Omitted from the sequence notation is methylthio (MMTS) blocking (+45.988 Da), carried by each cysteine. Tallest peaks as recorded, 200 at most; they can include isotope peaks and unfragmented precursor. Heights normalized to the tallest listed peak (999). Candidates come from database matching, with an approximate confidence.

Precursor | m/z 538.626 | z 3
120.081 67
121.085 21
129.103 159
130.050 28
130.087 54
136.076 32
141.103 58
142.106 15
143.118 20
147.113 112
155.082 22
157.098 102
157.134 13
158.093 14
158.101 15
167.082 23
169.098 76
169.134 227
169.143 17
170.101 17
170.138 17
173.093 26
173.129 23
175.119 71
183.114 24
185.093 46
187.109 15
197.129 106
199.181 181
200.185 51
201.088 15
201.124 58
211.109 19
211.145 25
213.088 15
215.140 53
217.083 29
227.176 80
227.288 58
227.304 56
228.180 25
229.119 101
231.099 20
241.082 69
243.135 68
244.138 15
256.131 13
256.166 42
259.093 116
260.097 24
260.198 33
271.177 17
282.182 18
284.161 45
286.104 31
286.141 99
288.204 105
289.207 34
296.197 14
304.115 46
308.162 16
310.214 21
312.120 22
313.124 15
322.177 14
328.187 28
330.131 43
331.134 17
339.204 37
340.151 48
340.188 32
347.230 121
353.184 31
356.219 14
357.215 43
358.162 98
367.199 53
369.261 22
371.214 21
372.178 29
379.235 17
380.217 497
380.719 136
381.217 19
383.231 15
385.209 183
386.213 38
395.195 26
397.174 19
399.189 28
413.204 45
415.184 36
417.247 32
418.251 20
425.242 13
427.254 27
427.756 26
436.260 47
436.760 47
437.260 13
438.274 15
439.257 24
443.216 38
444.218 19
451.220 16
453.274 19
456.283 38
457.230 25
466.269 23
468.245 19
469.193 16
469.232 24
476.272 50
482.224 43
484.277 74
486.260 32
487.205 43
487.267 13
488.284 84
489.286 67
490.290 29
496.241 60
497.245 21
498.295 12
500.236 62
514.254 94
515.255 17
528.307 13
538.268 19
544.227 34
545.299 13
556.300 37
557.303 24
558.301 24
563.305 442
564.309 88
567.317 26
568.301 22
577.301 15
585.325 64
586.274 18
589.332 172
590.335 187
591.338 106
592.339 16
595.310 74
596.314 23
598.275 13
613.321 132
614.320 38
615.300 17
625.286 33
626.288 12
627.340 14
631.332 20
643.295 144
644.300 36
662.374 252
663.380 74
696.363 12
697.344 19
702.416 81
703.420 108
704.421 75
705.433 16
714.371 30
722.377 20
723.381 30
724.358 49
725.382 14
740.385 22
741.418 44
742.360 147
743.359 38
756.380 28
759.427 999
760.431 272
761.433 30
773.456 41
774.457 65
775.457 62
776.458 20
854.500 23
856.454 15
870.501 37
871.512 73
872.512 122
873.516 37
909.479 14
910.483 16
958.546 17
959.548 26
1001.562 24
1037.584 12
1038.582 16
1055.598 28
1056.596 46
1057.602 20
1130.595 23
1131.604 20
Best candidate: VGVEVEELPVSESLK
Estimated confidence: 99%
Runners-up: none found
Modified residues: none
Chemical formula: C71H120N16O26
Matched intensity: 61%
Backbone bonds with an ion: 13 of 14
Observed mass: 1612.856 Da
Peak labels: 129.103 a(2), 130.087 y(1)-NH3, 147.113 y(1), 157.098 b(2), 158.101 b(2) isotope, 169.098 int(VS-H2O), 169.134 int(PV-CO), 170.101 int(VS-H2O) isotope, 170.138 int(PV-CO) isotope, 173.129 int(SL-CO), 183.114 int(SL-H2O), 187.109 int(VS), 197.129 int(PV), 201.124 int(SL), 211.109 int(VE-H2O), 211.145 int(LP), 215.140 int(EL-CO), 217.083 int(SE), 229.119 int(VE), 231.099 int(EE-CO), 241.082 int(EE-H2O), 243.135 int(EL), 244.138 int(EL) isotope, 256.166 b(3), 259.093 int(EE), 260.097 int(EE) isotope, 260.198 y(2), 284.161 int(PVS), 286.104 int(SES-H2O), 286.141 int(GVE), 304.115 int(SES), 310.214 int(LPV), 322.177 int(ELP-H2O), 328.187 int(VEV), 340.151 int(EVE-H2O), 340.188 int(ELP), 347.230 y(3), 357.215 a(4), 358.162 int(EVE), 367.199 b(4)-H2O, 371.214 y(7)-H2O^2+, 372.178 int(EEL), 380.217 y(7)^2+, 380.719 y(7)^2+ isotope, 381.217 y(7)^2+ 2nd isotope, 385.209 b(4), 386.213 b(4) isotope, 413.204 int(PVSE), 439.257 int(ELPV), 456.283 a(5), 457.230 int(VEVE), 466.269 b(5)-H2O, 469.232 int(EELP), 476.272 y(4), 484.277 b(5), 487.205 int(EVEE), 500.236 int(PVSES), 545.299 y(5)-H2O, 563.305 y(5), 564.309 y(5) isotope, 585.325 a(6), 595.310 b(6)-H2O, 596.314 b(6)-H2O isotope, 613.321 b(6), 614.320 b(6) isotope, 662.374 y(6), 663.380 y(6) isotope, 714.371 a(7), 724.358 b(7)-H2O, 741.418 y(7)-H2O, 742.360 b(7), 743.359 b(7) isotope, 759.427 y(7), 760.431 y(7) isotope, 761.433 y(7) 2nd isotope, 854.500 y(8)-H2O, 872.512 y(8), 873.516 y(8) isotope, 1001.562 y(9), 1130.595 y(10), 1131.604 y(10) isotope

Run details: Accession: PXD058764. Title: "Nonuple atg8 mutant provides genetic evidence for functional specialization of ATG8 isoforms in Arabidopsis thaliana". Organism(s): Arabidopsis thaliana. Sample conditions: strain: Col-0; material: seedlings, 7-day-old; extract: streptavidin pull-down of biotinylated proteins, on-bead trypsin digest. The protease used was trypsin. Instrument and fragmentation method: Orbitrap Exploris 480, HCD.